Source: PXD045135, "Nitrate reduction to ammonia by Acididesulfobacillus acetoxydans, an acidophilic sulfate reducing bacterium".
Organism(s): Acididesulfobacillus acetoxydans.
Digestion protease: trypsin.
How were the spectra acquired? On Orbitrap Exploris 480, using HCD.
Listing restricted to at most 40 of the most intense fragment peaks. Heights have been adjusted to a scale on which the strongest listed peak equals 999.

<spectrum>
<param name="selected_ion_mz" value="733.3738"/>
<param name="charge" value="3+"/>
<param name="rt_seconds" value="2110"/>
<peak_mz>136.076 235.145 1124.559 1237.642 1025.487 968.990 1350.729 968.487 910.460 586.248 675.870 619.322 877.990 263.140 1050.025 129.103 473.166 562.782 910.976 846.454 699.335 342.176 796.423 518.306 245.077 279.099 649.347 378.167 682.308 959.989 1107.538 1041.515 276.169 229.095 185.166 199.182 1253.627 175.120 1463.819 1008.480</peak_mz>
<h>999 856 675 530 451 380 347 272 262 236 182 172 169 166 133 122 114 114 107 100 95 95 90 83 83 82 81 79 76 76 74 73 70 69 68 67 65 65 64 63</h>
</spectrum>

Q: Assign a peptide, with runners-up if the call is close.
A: VYDENNLLIVDNFMNKTR [confident]

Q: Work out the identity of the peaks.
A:
m/z 136.076: immonium Y
m/z 175.120: y1
m/z 229.095: internal-NN
m/z 235.145: a2
m/z 245.077: internal-DE
m/z 263.140: b2
m/z 276.169: y2
m/z 279.099: internal-YD
m/z 378.167: b3
m/z 473.166: internal-DENN
m/z 518.306: y4
m/z 562.782: y9++
m/z 619.322: y10++
m/z 649.347: y5
m/z 675.870: y11++
m/z 796.423: y6
m/z 846.454: y14++
m/z 910.460: y7
m/z 910.976: y15++
m/z 968.487: y16++
m/z 968.990: y16++ isotope
m/z 1025.487: y8
m/z 1041.515: y17-NH3++
m/z 1050.025: y17++
m/z 1107.538: y9-NH3
m/z 1124.559: y9
m/z 1237.642: y10
m/z 1350.729: y11
m/z 1463.819: y12

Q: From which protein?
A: Pyridoxal 5'-phosphate synthase (DEACI_2119, A0A8S0X1T7), residues 39 to 56.